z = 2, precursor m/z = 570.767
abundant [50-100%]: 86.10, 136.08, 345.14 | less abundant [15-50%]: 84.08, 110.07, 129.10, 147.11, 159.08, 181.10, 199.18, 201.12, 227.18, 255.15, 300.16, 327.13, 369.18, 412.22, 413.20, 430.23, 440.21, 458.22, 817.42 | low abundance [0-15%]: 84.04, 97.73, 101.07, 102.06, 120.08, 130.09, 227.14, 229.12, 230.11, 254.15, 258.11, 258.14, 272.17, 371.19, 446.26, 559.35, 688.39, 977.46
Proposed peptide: YC(+57.02)EELGLEK
Match confidence: near certain
Molecular formula: C49H77N11O18S; Backbone bonds with an ion: 6 of 8; Taxon: Mus musculus; Residues the ladder does not order: G6-E8
Assigned peaks:
y1 147.11
y4 446.26
y5 559.35
y6 688.39
y7 817.42
y8 977.46
y1-H2O 129.10
y1-NH3 130.09
y2-H2O 258.14
internal ELG 300.16
imm. E-H2O 84.04
imm. K-NH3 84.08
imm. L/I 86.10
imm. E 102.06
imm. Y 136.08

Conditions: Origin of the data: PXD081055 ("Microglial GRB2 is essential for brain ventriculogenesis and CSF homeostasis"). This one is from Mus musculus. Recorded for this sample: material: whole brain; genotype: microglia-specific Grb2 knockout (Cx3cr1-Cre Grb2 fl/fl); health: hydrocephalus. Proteins were cut into peptides with trypsin. The peptide ions were fragmented by HCD; the mass spectrometer was Q Exactive Plus.